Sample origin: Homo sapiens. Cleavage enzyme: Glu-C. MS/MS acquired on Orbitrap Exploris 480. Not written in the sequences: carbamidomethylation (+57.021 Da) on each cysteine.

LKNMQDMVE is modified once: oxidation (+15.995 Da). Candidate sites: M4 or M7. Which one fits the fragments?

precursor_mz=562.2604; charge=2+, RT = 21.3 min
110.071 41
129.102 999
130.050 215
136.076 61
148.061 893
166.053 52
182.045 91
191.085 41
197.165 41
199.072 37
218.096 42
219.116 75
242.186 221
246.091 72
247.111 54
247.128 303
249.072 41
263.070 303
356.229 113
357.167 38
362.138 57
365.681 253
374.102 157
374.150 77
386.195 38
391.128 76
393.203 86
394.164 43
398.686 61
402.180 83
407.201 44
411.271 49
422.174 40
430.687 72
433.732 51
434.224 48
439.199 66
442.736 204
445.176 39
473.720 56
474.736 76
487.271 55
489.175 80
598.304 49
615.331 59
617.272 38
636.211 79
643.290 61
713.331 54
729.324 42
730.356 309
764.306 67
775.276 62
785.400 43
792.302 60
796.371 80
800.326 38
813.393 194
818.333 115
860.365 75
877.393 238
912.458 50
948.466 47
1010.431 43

Result: site M7, LKNMQDM[Oxidation]VE. The ions b6++ at 365.681, b5 at 615.331 and b6 at 730.356 fit M7 and not M4.

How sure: 0.99
Fragment ions:
| m/z | ion |
|---|---|
| 130.05 | y1-H2O |
| 148.06 | y1 |
| 218.10 | NM-CO internal |
| 219.12 | M[Oxidation]V-CO internal |
| 242.19 | b2 |
| 246.09 | NM internal |
| 247.11 | M[Oxidation]V internal |
| 247.13 | y2 |
| 263.07 | DM[Oxidation] internal |
| 356.23 | b3 |
| 357.17 | b6-NH3++ |
| 362.14 | DM[Oxidation]V internal |
| 365.68 | b6++ |
| 374.15 | NMQ internal |
| 391.13 | QDM[Oxidation] internal |
| 394.16 | y3 |
| 430.69 | b7-NH3++ |
| 439.20 | b7++ |
| 487.27 | b4 |
| 489.18 | NMQD internal |
| 598.30 | b5-NH3 |
| 615.33 | b5 |
| 713.33 | b6-NH3 |
| 730.36 | b6 |
| 813.39 | b7-CH4SO |
| 818.33 | y7-CH4SO |
| 860.37 | b7-NH3 |
| 877.39 | b7 |
| 912.46 | b8-CH4SO |
| 1010.43 | y8 |